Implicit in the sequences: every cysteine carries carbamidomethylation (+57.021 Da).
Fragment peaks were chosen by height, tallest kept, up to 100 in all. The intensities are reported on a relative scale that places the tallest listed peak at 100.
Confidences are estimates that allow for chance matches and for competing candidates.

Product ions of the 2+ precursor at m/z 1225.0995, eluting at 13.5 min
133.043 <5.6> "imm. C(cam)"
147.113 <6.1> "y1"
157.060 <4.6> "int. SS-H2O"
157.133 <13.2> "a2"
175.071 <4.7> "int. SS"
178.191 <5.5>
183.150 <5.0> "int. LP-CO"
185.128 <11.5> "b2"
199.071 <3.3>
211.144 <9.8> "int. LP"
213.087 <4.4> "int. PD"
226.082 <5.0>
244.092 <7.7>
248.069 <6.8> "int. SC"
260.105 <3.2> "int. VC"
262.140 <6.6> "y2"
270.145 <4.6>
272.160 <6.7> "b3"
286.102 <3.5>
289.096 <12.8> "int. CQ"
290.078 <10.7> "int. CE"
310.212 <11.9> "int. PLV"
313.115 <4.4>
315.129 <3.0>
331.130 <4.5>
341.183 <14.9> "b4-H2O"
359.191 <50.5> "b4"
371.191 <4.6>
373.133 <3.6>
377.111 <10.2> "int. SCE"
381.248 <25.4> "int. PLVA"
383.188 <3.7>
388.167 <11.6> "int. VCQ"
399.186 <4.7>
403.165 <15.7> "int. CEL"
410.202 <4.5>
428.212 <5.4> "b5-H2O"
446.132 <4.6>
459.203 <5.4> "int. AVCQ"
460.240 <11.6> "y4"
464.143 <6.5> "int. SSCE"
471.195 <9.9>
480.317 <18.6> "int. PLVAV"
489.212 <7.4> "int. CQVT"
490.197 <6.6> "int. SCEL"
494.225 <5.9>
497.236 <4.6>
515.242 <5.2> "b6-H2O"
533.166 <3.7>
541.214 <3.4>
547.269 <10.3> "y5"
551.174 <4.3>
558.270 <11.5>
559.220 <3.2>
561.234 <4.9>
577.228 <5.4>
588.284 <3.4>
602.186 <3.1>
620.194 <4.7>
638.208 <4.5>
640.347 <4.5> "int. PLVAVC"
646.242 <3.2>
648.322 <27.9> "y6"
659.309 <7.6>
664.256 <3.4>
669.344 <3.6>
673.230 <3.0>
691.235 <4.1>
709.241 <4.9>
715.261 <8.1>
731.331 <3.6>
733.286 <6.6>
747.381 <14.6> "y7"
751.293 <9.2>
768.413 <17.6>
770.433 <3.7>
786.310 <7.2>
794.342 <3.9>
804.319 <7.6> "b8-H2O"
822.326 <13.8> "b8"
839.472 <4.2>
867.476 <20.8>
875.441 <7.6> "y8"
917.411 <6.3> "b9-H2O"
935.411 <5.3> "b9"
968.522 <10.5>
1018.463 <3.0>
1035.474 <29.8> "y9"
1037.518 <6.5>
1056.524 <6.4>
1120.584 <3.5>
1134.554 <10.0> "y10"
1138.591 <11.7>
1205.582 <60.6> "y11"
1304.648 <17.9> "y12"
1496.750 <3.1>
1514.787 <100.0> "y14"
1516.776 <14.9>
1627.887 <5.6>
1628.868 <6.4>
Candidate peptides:
1) AISSSSCELPLVAVCQVTSTPDK: firm, 99%
Modifications: only the fixed ones; Intensity explained: 66%; Precursor neutral mass: 2448.184 Da

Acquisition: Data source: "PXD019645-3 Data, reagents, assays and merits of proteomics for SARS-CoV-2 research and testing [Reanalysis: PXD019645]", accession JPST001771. Experimental condition: material: cells. The digesting enzyme was trypsin. Data were collected on Orbitrap Fusion Lumos.